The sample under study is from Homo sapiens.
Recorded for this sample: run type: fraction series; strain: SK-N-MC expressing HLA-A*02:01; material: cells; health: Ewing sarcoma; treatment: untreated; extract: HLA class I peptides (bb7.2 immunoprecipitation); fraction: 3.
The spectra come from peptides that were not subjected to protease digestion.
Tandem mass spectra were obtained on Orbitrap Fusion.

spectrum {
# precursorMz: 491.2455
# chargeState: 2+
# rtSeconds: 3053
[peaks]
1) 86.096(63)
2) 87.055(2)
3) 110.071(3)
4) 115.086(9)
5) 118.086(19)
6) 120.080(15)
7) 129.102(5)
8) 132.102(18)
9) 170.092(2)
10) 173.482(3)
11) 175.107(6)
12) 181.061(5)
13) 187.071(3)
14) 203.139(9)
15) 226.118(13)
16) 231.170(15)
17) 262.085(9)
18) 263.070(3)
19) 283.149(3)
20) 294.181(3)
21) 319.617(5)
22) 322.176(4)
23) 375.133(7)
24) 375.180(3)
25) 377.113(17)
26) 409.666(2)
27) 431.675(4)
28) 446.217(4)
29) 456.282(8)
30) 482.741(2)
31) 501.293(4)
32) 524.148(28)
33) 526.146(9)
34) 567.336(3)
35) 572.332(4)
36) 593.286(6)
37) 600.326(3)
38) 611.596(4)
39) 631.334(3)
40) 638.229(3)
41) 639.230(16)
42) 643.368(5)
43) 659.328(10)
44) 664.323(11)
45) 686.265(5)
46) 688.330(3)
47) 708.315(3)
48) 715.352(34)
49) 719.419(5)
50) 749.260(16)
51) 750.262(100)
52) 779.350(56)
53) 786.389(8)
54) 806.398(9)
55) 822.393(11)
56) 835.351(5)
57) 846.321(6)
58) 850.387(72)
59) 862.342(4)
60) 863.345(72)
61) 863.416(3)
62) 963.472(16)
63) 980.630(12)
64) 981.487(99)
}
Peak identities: 132.102 -> y1+ +L | 203.139 -> y2+ +A | 375.180 -> b3+ +AM(+15.99)R | 446.217 -> b4+ +A | 593.286 -> b5+ +F | 664.323 -> b6+ +A | 779.350 -> b7+ +D | 850.387 -> b8+ +A | 600.326 -> b6-CH4SO+ | 715.352 -> b7-CH4SO+ | 786.389 -> b8-CH4SO+ | 822.393 -> a8+ | 981.487 -> precursor+ | 86.096 -> imm L/I | 120.080 -> imm F
Possible sequences:
  AM(+15.99)RAFADAL 99%
Formula: C42H68N12O13S | Calculated monoisotopic mass: 980.4750 Da | Mass error: +1.5 ppm | Cleavages seen: 6 of 8 | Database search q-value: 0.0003 | Source protein: T-complex protein 1 subunit epsilon (CCT5, P48643) | Position in protein: 447-455 | Protein's organism: Homo sapiens | Measured neutral mass: 980.476 Da | Stretches of unproven order: A1-R3
Probable second peptide in the scan: NM(+15.99)ARAVFGV, 2+, precursor 490.75. Ions: 118.086 -> y1+ | 175.107 -> y2+ | 262.085 -> b2+ | 322.176 -> y3+ | 659.328 -> b6+ | 719.419 -> y7+ | 806.398 -> b7+ | 863.416 -> b8+